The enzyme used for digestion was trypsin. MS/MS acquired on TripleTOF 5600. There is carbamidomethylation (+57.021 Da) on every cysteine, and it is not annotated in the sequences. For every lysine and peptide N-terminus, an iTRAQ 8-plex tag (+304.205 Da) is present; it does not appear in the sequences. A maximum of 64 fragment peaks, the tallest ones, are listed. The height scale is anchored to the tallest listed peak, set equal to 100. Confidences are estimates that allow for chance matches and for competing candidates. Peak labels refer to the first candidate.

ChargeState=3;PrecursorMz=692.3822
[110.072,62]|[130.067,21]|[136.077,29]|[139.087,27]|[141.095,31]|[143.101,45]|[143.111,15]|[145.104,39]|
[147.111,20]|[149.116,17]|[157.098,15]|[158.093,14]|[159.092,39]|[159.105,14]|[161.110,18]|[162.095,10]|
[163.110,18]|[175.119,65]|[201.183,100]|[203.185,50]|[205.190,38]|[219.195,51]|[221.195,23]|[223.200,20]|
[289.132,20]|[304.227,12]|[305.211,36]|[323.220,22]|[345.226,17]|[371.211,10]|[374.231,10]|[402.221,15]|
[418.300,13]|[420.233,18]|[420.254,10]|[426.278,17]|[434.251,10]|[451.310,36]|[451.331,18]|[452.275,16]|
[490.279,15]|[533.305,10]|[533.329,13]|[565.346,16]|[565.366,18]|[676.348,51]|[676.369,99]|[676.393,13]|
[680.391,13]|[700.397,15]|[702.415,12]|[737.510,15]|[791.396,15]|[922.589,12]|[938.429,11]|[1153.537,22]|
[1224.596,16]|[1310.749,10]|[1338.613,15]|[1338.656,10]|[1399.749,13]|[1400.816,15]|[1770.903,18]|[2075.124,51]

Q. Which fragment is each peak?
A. 175.119 (y1 +R); 490.279 (y4 +ALM); 676.369 (y5 +W); 791.396 (y6 +D); 1153.537 (y9 +SQF); 1224.596 (y10 +A); 1338.613 (y11 +N); 737.510 (b1 +K); 426.278 (b2²⁺ +N); 922.589 (b3 +A); 700.397 (b7²⁺); 158.093 (y1-NH3); 289.132 (y2-NH3); 402.221 (y3-NH3); 2075.124 (precursor); 159.092 (imm W); 305.211 (whole tag)

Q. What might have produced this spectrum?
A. KNASQFDWALMR - very high

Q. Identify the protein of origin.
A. PROP1-like PPR domain-containing protein (LRPPRC, A0ABI7XU63), residues 78 to 89.

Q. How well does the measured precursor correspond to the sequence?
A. +0.2 ppm, based on a calculated m/z of 692.3821.

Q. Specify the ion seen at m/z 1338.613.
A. It is y11 at m/z 1338.613: the last 11 residues (NASQFDWALMR), charge 1+.

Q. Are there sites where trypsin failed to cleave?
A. 1 altogether: after K1.